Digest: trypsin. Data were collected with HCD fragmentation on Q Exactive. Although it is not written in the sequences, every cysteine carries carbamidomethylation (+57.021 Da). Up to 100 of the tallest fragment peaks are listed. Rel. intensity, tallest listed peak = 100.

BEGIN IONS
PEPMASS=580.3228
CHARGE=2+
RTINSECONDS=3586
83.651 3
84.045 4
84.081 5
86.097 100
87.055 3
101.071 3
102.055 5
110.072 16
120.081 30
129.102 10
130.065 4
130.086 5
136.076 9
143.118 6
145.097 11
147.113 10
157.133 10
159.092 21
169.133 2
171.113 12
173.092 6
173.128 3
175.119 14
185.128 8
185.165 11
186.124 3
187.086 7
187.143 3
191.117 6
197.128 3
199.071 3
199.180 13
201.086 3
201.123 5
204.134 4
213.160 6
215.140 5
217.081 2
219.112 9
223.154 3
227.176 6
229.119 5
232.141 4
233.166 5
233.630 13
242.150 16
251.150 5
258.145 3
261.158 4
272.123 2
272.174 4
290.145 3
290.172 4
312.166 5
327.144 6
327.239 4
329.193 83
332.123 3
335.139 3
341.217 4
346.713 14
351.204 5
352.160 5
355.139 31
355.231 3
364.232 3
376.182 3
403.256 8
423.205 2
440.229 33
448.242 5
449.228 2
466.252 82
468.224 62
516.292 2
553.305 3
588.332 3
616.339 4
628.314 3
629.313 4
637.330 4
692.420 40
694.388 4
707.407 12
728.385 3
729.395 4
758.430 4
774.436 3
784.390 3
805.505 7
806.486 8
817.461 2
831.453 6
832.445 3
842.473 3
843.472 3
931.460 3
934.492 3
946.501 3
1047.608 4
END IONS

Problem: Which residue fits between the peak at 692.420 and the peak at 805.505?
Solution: gap=113.085; residue=leucine or isoleucine (L/I); residue mass=113.084

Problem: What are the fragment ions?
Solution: 84.045: a(1) | 86.097: L/I immonium | 101.071: Q immonium | 110.072: H immonium | 159.092: W immonium | 175.119: y(1) | 199.180: internal-LL-28 | 223.154: internal-IH-28 | 227.176: internal-LL | 232.141: y(2) | 251.150: internal-IH | 290.172: y(5)^2+ | 312.166: y(3)-17 | 327.144: a(3) | 329.193: y(3) | 346.713: y(6)^2+ | 355.139: b(3) | 364.232: internal-LIH | 403.256: y(7)^2+ | 440.229: a(4) | 448.242: y(4)-18 | 449.228: y(4)-17 | 466.252: y(4) | 468.224: b(4) | 516.292: y(9)-17^2+ | 692.420: y(6) | 694.388: b(6) | 805.505: y(7) | 831.453: b(7)

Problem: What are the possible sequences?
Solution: [Gln->pyro-Glu]-QGWLLIHPGR
Reliability: firm

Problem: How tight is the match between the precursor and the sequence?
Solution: Against the calculated m/z of 580.3222, the error is +1.1 ppm.

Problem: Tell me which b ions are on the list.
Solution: b3, b4, b6 and b7.